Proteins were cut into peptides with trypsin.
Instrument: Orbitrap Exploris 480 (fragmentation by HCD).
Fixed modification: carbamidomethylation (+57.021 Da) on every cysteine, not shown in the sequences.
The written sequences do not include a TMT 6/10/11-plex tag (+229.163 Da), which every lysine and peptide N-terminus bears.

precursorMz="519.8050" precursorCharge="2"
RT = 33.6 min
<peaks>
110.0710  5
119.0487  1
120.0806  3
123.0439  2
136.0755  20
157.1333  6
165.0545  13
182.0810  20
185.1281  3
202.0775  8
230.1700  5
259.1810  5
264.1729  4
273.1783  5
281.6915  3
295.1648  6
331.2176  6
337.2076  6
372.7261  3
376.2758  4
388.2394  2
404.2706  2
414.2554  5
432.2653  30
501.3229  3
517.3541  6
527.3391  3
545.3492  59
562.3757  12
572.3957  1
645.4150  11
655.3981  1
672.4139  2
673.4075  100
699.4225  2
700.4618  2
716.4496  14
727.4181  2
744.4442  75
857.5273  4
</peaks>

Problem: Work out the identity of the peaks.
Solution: 182.0810 y1 +Y, 295.1648 y2 +L, 331.2176 b1 +T, 432.2653 b2 +T, 545.3492 b3 +L, 673.4075 b4 +Q, 744.4442 b5 +A, 857.5273 b6 +L, 414.2554 b2-H2O, 527.3391 b3-H2O, 655.3981 b4-H2O, 727.4181 b5-NH3, 404.2706 a2, 517.3541 a3, 645.4150 a4, 716.4496 a5, 157.1333 int(AL-CO), 185.1281 int(AL), 136.0755 Y immonium, 230.1700 whole tag

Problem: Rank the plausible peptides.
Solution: TTLQALY
ID confidence: 99%

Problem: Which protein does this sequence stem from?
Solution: Fused isobutyryl-CoA mutase (icmF, A0A1Z3W583, Chryseobacterium indologenes), residues 905 to 911; it is shared, with other genes numbering 1.